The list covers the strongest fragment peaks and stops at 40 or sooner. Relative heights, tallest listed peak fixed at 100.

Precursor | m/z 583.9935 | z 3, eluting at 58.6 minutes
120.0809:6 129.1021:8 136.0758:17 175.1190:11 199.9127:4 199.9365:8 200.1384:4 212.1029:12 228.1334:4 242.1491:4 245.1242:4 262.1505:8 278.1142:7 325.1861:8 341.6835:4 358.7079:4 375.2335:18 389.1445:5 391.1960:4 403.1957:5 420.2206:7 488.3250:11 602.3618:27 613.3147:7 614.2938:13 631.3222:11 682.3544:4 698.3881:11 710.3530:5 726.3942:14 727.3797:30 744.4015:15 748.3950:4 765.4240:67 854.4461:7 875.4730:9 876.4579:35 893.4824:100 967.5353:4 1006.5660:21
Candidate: QKYPNIIQYNIISR, probability 99%
Mods: none; Cleavages seen: 9 of 13; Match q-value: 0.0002; From protein: Epoxide hydrolase (406152, A0A7M7R746); Protein's organism: Apis mellifera; Neutral mass: 1748.959 Da; Stretches of unproven order: Q1-Y3, P4-N5, N10-I11
Fragment annotation: {"b2-H2O++": 120.08, "Y immonium": 136.08, "y1+": 175.12, "int(NI-CO)": 200.14, "int(PN)": 212.10, "int(NI)": 228.13, "int(IQ)": 242.15, "y2-NH3+": 245.12, "y2+": 262.15, "int(YN)": 278.11, "int(PNI)": 325.19, "y3+": 375.23, "int(YNI)": 391.20, "b3-NH3+": 403.20, "b3+": 420.22, "y5+": 602.36, "b5-H2O+": 613.31, "b5-NH3+": 614.29, "b5+": 631.32, "b6-H2O+": 726.39, "b6-NH3+": 727.38, "b6+": 744.40, "y6-NH3+": 748.40, "y6+": 765.42, "y7-H2O+": 875.47, "y7-NH3+": 876.46, "y7+": 893.48, "b8-H2O+": 967.54, "y8+": 1006.57}

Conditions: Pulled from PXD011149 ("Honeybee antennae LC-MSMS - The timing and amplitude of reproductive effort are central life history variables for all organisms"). The origin of the sample is Apis mellifera. Digestion: trypsin. Which instrument? Q Exactive.